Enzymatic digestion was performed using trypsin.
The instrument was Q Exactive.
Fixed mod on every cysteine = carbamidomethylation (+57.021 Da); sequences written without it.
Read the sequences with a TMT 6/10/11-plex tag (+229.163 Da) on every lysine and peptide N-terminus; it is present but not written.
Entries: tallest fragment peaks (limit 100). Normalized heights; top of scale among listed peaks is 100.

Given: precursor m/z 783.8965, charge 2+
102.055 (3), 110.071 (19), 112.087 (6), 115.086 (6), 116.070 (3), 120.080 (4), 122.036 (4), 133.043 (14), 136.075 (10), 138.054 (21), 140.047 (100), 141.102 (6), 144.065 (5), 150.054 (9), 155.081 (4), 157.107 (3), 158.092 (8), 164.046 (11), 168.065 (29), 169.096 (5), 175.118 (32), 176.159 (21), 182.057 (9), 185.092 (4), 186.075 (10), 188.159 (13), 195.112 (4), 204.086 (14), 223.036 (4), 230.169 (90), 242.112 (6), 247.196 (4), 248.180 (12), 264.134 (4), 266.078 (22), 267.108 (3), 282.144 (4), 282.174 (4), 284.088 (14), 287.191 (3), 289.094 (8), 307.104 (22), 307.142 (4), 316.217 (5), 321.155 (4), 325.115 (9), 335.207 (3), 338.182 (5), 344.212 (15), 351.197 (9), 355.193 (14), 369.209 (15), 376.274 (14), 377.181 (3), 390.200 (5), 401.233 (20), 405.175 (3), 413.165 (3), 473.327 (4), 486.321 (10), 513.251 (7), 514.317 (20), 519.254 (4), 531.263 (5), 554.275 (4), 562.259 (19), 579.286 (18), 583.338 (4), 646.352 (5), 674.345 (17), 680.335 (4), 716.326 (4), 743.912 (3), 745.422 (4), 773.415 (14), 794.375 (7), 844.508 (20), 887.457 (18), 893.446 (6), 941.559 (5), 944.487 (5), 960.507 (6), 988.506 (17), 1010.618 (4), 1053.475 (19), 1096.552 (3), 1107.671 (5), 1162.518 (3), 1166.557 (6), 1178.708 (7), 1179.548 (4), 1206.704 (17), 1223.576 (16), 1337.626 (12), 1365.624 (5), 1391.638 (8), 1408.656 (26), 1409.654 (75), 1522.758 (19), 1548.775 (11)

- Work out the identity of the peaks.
  m/z 175.118: y1
m/z 338.182: y2
m/z 579.286: y5
m/z 680.335: y6
m/z 794.375: y7
m/z 893.446: y8
m/z 1053.475: y9
m/z 1166.557: y10
m/z 1223.576: y11
m/z 344.212: b1
m/z 401.233: b2
m/z 514.317: b3
m/z 674.345: b4
m/z 773.415: b5
m/z 887.457: b6
m/z 988.506: b7
m/z 157.107: y1-H2O
m/z 158.092: y1-NH3
m/z 321.155: y2-NH3
m/z 562.259: y5-NH3
m/z 316.217: a1
m/z 486.321: a3
m/z 646.352: a4
m/z 745.422: a5
m/z 960.507: a7
m/z 242.112: int PGS
m/z 405.175: int PGSY
m/z 112.087: immonium R-NH3
m/z 133.043: immonium C(cam)
m/z 136.075: immonium Y
m/z 230.169: tag ion

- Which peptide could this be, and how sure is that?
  {"NGICVNTPGSYR": 0.99}

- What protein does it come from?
  EGF-like domain-containing protein (NEMVEDRAFT_v1g22881, A7SBY9), residues 15 to 26 (shared; other genes: 1).